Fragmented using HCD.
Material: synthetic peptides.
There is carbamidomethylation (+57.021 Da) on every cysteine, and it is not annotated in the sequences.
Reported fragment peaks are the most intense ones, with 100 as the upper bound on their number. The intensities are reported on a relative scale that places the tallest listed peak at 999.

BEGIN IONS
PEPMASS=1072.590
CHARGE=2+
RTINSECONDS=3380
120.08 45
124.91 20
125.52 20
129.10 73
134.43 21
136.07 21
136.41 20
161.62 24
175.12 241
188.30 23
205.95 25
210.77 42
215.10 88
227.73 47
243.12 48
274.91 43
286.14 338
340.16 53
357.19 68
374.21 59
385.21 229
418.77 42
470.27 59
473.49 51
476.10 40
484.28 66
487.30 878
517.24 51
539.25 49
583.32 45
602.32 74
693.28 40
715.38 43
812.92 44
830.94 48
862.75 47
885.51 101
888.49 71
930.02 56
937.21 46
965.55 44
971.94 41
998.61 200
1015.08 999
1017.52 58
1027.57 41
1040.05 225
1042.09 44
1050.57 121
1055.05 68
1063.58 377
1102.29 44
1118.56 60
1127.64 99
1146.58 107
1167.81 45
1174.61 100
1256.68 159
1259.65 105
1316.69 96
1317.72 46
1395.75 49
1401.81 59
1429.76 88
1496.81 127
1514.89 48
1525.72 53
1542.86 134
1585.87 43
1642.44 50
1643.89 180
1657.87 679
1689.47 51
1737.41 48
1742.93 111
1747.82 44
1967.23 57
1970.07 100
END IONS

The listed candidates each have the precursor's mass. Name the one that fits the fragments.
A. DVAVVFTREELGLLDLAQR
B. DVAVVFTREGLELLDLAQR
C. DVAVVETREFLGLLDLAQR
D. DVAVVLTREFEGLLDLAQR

It's A: DVAVVFTREELGLLDLAQR. Series b and y, matched ions: 25 for A, 21 for B, 21 for C and 19 for D.

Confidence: 99%
Ions assigned: 1015.08 -> y18++; 487.30 -> y4; 1657.87 -> b15; 1063.58 -> prec-H2O++; 286.14 -> b3; 175.12 -> y1; 385.21 -> b4; 998.61 -> y9; 1643.89 -> y14-NH3; 1256.68 -> y11; 1542.86 -> b14; 1496.81 -> y13-NH3; 1742.93 -> y15-NH3; 1146.58 -> b10; 1259.65 -> b11; 885.51 -> y8; 1970.07 -> b18; 1127.64 -> y10; 1316.69 -> b12; 1429.76 -> b13; 215.10 -> b2; 602.32 -> y5; 888.49 -> b8; 357.19 -> y3-NH3; 484.28 -> b5; 374.21 -> y3; 470.27 -> y4-NH3; 1017.52 -> b9; 930.02 -> y16++; 1395.75 -> y12-NH3; 120.08 -> immonium F; 965.55 -> y17++; 715.38 -> b13++